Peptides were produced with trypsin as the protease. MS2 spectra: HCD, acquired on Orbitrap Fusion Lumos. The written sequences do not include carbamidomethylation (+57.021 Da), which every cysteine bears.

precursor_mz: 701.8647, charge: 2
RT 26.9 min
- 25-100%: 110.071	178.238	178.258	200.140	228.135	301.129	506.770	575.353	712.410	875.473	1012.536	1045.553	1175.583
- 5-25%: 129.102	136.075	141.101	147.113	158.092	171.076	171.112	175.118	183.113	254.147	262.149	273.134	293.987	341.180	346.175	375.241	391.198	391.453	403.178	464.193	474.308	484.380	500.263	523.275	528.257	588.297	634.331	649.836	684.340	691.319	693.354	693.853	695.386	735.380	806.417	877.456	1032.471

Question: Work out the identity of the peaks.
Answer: immonium H 110.071, immonium Y 136.075, y(1)-NH3 158.092, y(1) 175.118, a(2) 200.140, b(2) 228.135, y(2) 262.149, internal YH-CO 273.134, internal YH 301.129, y(3) 375.241, b(3) 391.198, internal YHY 464.193, y(4) 474.308, a(4) 500.263, y(8)++ 506.770, b(4) 528.257, y(5) 575.353, y(9)++ 588.297, b(5) 691.319, parent-NH3++ 693.354, parent-NH3++ 13C 693.853, y(6)-NH3 695.386, y(6) 712.410, y(7) 875.473, y(8) 1012.536, y(9) 1175.583

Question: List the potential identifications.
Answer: NLYHYHTVISR (prob. 99%)